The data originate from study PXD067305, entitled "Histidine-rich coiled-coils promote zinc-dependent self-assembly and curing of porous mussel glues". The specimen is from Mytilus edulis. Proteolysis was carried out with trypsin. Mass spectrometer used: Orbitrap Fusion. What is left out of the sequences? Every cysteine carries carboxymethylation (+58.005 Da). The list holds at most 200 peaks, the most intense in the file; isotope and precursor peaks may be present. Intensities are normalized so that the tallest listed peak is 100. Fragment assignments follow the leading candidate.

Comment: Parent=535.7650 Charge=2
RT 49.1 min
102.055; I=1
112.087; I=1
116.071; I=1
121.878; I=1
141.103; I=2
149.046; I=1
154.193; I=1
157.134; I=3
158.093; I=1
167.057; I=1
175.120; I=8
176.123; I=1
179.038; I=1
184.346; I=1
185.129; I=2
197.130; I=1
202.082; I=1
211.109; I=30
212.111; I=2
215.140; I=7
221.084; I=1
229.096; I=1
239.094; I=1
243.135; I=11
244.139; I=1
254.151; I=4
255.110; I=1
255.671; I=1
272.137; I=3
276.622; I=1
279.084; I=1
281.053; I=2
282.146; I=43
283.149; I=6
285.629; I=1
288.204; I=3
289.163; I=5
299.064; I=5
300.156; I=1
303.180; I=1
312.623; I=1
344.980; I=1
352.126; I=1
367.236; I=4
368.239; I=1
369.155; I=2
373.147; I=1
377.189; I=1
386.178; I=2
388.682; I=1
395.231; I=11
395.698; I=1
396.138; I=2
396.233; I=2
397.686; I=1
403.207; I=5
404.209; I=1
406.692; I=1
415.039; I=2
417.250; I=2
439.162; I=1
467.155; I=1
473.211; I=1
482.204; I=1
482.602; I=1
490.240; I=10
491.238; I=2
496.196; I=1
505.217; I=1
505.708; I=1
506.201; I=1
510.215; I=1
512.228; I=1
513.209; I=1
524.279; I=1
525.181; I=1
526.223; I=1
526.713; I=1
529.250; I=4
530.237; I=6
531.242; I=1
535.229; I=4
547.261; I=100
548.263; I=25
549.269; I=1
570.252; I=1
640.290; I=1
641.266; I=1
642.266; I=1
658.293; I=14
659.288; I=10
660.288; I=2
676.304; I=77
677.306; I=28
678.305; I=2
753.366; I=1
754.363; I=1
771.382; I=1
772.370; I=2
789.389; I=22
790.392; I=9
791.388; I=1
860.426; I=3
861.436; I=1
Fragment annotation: 102.055: imm E, 112.087: imm R-NH3, 157.134: int. AL-CO, 158.093: y1-NH3+, 175.120: y1+, 176.123: y1+ isotope, 185.129: int. AL, 202.082: int. SN, 211.109: b2+, 212.111: b2+ isotope, 215.140: int. LE-CO, 229.096: int. NN, 243.135: int. LE, 244.139: int. LE isotope, 254.151: a3+, 272.137: y2-NH3+, 282.146: b3+, 283.149: b3+ isotope, 289.163: y2+, 300.156: int. LEG, 367.236: a4+, 368.239: a4+ isotope, 373.147: int. GSNN, 386.178: y3-NH3+, 395.231: b4+, 396.233: b4+ isotope, 403.207: y3+, 404.209: y3+ isotope, 473.211: y4-NH3+, 490.240: y4+, 491.238: y4+ isotope, 524.279: b5+, 529.250: y5-H2O+, 530.237: y5-NH3+, 531.242: y5-NH3+ isotope, 547.261: y5+, 548.263: y5+ isotope, 549.269: y5+ 2nd isotope, 658.293: y6-H2O+, 676.304: y6+, 677.306: y6+ isotope, 678.305: y6+ 2nd isotope, 771.382: y7-H2O+, 789.389: y7+, 790.392: y7+ isotope, 791.388: y7+ 2nd isotope, 860.426: y8+, 861.436: y8+ isotope
Peptide: ID(-h2o)ALEGSNNR
Posterior probability: 0.90
PTMs: dehydration on D2 | Chemical formula: C43H71N15O17 | Calculated monoisotopic mass: 1069.5152 Da | Cleavages seen: 8 of 9 | Protein's organism: Mytilus edulis | Order not fixed by the main ion series: I1-D2